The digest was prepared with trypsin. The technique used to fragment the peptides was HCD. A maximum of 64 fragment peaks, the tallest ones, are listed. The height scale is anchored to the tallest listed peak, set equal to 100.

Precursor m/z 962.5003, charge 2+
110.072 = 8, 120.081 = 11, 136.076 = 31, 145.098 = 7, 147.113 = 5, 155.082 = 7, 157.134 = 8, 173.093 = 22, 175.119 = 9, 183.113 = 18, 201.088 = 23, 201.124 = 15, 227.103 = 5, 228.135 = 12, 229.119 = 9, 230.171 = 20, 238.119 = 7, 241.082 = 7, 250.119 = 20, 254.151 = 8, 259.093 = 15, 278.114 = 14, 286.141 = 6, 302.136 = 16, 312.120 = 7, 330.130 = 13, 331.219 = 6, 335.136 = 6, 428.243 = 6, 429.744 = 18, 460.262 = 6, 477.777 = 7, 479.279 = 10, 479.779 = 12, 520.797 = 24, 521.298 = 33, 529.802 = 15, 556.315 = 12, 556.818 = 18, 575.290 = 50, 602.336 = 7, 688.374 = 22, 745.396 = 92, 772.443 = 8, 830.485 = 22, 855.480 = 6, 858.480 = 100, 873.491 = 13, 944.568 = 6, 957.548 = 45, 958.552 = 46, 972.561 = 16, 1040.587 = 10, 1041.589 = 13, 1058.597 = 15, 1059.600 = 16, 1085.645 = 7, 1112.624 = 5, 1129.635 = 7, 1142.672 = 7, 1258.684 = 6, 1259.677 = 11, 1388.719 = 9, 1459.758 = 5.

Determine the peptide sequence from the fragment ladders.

Precursor at m/z 962.5003 and 2+, hence neutral mass 1922.986 Da.

Series: b; read from: N-terminus; start: a proton (1.007):
b1 331.219: +330.212 = T with the terminal +229.16
b2 460.262: +129.043 = E
b3 575.290: +115.028 = D
b4 688.374: +113.084 = L/I
b5 745.396: +57.022 = G
b6 858.480: +113.084 = L/I
b7 957.548: +99.068 = V
b8 1058.597: +101.049 = T
b9 1129.635: +71.038 = A
b10 1258.684: +129.049 = E
Last b ion to MH+ minus water: 647.30 = an unread stretch

Reading, N- to C-terminus: [TMT6plex]-TEDLGLVTAE[647.30 Da] (unresolved stretches are given as masses). Read L as L or I.

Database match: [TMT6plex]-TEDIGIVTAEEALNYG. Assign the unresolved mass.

EALNYG accounts for the 647.30 gap (calc. 647.291).
The whole peptide comes to 1922.968 Da, against 1922.986 measured.

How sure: strong
Peaks accounted for: 858.48 b6, 745.40 b5, 575.29 b3, 958.55 b7 isotope, 957.55 b7, 136.08 imm(Y), 688.37 b4, 830.49 a6, 230.17 whole tag, 302.14 int TAE, 1059.60 b8 isotope, 1058.60 b8, 330.13 int AEE, 1040.59 b8-H2O, 1129.64 b9, 312.12 int AEE-H2O, 1258.68 b10, 335.14 y3-H2O, 331.22 b1, 460.26 b2, 286.14 int DIG